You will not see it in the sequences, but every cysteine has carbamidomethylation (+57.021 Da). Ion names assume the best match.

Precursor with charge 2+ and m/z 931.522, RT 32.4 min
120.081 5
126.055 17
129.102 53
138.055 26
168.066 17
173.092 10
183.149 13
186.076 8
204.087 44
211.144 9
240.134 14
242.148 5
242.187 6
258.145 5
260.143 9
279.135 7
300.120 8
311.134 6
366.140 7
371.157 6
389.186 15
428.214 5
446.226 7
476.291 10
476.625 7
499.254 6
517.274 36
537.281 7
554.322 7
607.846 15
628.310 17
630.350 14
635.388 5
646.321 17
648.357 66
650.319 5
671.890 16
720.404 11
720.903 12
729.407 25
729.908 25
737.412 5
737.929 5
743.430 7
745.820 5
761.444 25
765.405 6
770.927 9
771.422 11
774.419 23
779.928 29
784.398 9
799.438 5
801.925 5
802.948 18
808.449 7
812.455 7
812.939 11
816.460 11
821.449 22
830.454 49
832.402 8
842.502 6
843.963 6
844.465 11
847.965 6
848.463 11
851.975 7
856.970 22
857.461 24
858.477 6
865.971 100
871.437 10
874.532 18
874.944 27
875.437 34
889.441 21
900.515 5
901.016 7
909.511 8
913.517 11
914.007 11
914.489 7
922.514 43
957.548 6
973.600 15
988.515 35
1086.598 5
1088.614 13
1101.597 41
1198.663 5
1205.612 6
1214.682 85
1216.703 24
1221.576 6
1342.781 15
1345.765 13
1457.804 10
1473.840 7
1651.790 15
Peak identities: y6 = 648.357 | y7 +I = 761.444 | y8 +L = 874.532 | y9 +V = 973.600 | y10 +D = 1088.614 | y11 +K = 1216.703 | y12 +E = 1345.765 | y13 +K = 1473.840 | y14²⁺ +M = 802.948 | b2 +KE = 258.145 | b3 +M = 389.186 | b4 +K = 517.274 | b5 +E = 646.321 | b6 +K = 774.419 | b7 +D = 889.441 | b8 +V = 988.515 | b9 +L = 1101.597 | b10 +I = 1214.682 | b10²⁺ = 607.846 | b11 +K = 1342.781 | b11²⁺ = 671.890 | b12 +D = 1457.804 | b12²⁺ = 729.407 | b13²⁺ +T = 779.928 | b14²⁺ +T = 830.454 | b15²⁺ +A = 865.971 | y6-H2O = 630.350 | y7-H2O = 743.430 | y15-H2O²⁺ = 858.477 | b2-H2O = 240.134 | b5-H2O = 628.310 | b7-H2O = 871.437 | b12-H2O²⁺ = 720.404 | b12-NH3²⁺ = 720.903 | b13-H2O²⁺ = 770.927 | b13-NH3²⁺ = 771.422 | b14-H2O²⁺ = 821.449 | b15-H2O²⁺ = 856.970 | b15-NH3²⁺ = 857.461 | precursor-H2O²⁺ = 922.514 | internal TA = 173.092 | internal IK = 242.187 | internal MK = 260.143 | internal KDTT = 446.226 | b12²⁺ 13C = 729.908
Interpretation: KEMKEKDVLIKDTTAL, high, 99%
Chemical formula: C81H144N20O27S
Cleavages seen: 14 of 15
Protein match: Leucine-rich PPR motif-containing protein, mitochondrial (LRPPRC, P42704)
Measured neutral mass: 1861.029 Da
Stretches of unproven order: K1-E2

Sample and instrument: Sample: Homo sapiens. The study asks whether arginines in the RG-rich regions of the human RNA-binding protein PRRC2B are methylated. HA-tagged PRRC2B was immunoprecipitated from transfected HEK 293T cells, digested with chymotrypsin and analysed by LC-MS/MS to map methylated arginines. Sample conditions: strain: HEK 293T; extract: chymotrypsin digest. Protease: chymotrypsin. Data were collected with HCD fragmentation on Q Exactive.